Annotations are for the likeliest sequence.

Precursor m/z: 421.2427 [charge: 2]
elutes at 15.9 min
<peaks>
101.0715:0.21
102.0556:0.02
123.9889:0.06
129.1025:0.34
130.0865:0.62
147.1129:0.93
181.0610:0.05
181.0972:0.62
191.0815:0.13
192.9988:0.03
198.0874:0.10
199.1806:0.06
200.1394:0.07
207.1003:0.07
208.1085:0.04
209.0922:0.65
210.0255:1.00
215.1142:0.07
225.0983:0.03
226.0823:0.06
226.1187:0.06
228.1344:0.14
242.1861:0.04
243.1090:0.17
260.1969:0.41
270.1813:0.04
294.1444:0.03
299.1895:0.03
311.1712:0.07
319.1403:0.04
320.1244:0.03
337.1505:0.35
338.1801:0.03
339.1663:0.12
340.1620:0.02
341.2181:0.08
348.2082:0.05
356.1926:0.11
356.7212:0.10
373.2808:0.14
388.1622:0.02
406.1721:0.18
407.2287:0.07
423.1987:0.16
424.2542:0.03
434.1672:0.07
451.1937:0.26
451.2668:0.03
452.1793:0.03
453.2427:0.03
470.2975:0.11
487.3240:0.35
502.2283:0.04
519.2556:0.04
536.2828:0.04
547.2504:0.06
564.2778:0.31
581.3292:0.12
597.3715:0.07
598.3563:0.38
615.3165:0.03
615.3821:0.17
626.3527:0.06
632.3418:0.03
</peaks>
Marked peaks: 147.1129 y_1, 130.0865 y_1-NH3, 260.1969 y_2, 129.1025 y_1-H2O, 564.2778 b_5-H2O, 451.1937 b_4-H2O, 101.0715 a_1, 243.1090 b_2, 373.2808 y_3, 215.1142 a_2, 226.0823 b_2-NH3, 348.2082 y_6-H2O++, 242.1861 y_2-H2O, 452.1793 b_4-NH3, 225.0983 b_2-H2O, 340.1620 b_3, 102.0556 imm(E)
Match: QNPELLK - probable
PTMs: none | Calculated mass: 840.4705 Da | Precursor error: +0.4 ppm | Intensity explained: 38% | Backbone bonds with an ion: 5 of 6 | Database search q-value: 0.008 | Organism: Homo sapiens | Stretches of unproven order: Q1-N2

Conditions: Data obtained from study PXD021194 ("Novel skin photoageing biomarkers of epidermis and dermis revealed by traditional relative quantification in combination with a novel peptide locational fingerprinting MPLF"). Sample origin: Homo sapiens. The protease here was trypsin. Acquisition was done on Q Exactive.